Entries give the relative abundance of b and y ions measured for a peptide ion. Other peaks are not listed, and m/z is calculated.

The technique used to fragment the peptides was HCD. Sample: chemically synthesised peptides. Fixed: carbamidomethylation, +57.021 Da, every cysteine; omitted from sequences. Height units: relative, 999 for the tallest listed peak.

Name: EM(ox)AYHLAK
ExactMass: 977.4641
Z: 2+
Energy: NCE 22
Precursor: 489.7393
m_z: [147.113, 218.150, 277.085, 468.293, 631.356, 702.393, 832.366]
y: [317, 165, 241, 340, 212, 999, 165]
label: ["y1", "y2", "b2", "y4", "y5", "y6", "b7"]

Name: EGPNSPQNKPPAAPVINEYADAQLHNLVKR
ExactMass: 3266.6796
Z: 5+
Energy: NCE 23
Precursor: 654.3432
m_z: [175.119, 303.214, 398.167, 422.242, 476.597, 476.728, 485.199, 504.309, 525.254, 539.828, 557.625, 595.320, 597.341, 609.299, 632.860, 644.818, 660.694, 693.344, 714.391, 740.403, 742.878, 778.913, 799.420, 835.934, 856.442, 892.476, 920.963, 952.448, 990.537, 1288.628]
y: [37, 22, 20, 19, 94, 17, 56, 27, 26, 115, 199, 231, 341, 92, 970, 631, 242, 100, 999, 107, 726, 374, 141, 817, 101, 198, 84, 31, 31, 21]
label: ["y1", "y2", "b4", "y11^3", "y12^3", "b9^2", "b5", "y8^2", "b10^2", "y9^2", "y14^3", "y15^3", "y10^2", "b12^2", "y11^2", "b13^2", "y17^3", "b14^2", "y12^2", "y20^3", "b15^2", "y13^2", "b16^2", "y14^2", "b17^2", "y15^2", "b18^2", "b9", "y17^2", "b13"]

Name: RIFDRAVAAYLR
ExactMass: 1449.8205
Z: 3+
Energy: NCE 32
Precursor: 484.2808
m_z: [175.119, 270.192, 288.203, 344.698, 380.217, 417.261, 429.751, 451.266, 460.277, 465.269, 500.788, 517.791, 522.303, 532.288, 582.320, 591.325, 593.341, 638.862, 647.867, 688.389, 692.409, 763.446]
y: [714, 39, 65, 359, 62, 111, 41, 221, 999, 163, 562, 38, 366, 587, 977, 393, 761, 352, 711, 46, 261, 331]
label: ["y1", "b2", "y2", "b5^2", "b6^2", "b3", "b7^2", "y3", "y8^2", "b8^2", "b9^2", "y9^2", "y4", "b4", "b10^2", "y10^2", "y5", "b11^2", "y11^2", "b5", "y6", "y7"]